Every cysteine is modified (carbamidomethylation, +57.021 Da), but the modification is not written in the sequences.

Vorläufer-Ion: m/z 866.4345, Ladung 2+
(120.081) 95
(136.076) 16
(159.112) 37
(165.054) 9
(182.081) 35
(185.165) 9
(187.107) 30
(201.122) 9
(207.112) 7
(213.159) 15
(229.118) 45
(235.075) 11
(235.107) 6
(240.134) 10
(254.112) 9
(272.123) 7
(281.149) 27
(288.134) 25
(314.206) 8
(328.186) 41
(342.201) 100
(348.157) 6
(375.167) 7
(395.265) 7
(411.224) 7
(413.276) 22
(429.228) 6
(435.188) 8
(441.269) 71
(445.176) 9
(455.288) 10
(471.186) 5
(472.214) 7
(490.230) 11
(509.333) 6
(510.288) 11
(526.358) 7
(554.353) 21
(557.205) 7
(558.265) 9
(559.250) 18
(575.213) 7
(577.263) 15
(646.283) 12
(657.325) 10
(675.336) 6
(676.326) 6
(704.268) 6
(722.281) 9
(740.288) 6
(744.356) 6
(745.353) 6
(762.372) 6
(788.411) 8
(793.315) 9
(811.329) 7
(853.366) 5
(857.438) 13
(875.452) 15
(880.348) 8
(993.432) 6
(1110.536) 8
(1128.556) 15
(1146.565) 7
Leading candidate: IDLVLSM(ox)SPSSFASVY 0.99
Elemental formula: C78H122N16O26S
Error: +6.2 ppm
Explained intensity: 70%
Backbone bonds with an ion: 8 of 15
Precursor neutral mass: 1730.854 Da
Residues whose order the peaks leave open: I1-D2, S6-S8, P9-S11, F12-S14
Ions assigned:
(120.081) 95 "immonium F"
(136.076) 16 "immonium Y"
(159.112) 37 "internal SV-CO"
(165.054) 9 "unknown"
(182.081) 35 "y1"
(185.165) 9 "internal LV-CO"
(187.107) 30 "internal SV"
(201.122) 9 "a2"
(207.112) 7 "internal SF-CO"
(213.159) 15 "internal LV"
(229.118) 45 "b2"
(235.075) 11 "internal SM(ox)"
(235.107) 6 "internal SF"
(240.134) 10 "unknown"
(254.112) 9 "internal SPS-H2O"
(272.123) 7 "internal SPS"
(281.149) 27 "y2"
(288.134) 25 "unknown"
(314.206) 8 "a3"
(328.186) 41 "internal DLV"
(342.201) 100 "b3"
(348.157) 6 "internal LSM(ox)"
(375.167) 7 "unknown"
(395.265) 7 "unknown"
(411.224) 7 "unknown"
(413.276) 22 "a4"
(429.228) 6 "unknown"
(435.188) 8 "internal LSM(ox)S"
(441.269) 71 "b4"
(445.176) 9 "unknown"
(455.288) 10 "unknown"
(471.186) 5 "unknown"
(472.214) 7 "unknown"
(490.230) 11 "internal PSSFA"
(509.333) 6 "unknown"
(510.288) 11 "unknown"
(526.358) 7 "a5"
(554.353) 21 "b5"
(557.205) 7 "unknown"
(558.265) 9 "unknown"
(559.250) 18 "unknown"
(575.213) 7 "unknown"
(577.263) 15 "internal PSSFAS"
(646.283) 12 "unknown"
(657.325) 10 "unknown"
(675.336) 6 "unknown"
(676.326) 6 "unknown"
(704.268) 6 "unknown"
(722.281) 9 "unknown"
(740.288) 6 "unknown"
(744.356) 6 "unknown"
(745.353) 6 "unknown"
(762.372) 6 "unknown"
(788.411) 8 "unknown"
(793.315) 9 "unknown"
(811.329) 7 "unknown"
(853.366) 5 "unknown"
(857.438) 13 "unknown"
(875.452) 15 "b8"
(880.348) 8 "unknown"
(993.432) 6 "unknown"
(1110.536) 8 "unknown"
(1128.556) 15 "b11-H2O"
(1146.565) 7 "b11"

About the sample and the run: The peptides come from proteins digested with trypsin. Fragmentation: HCD; instrument: Q Exactive.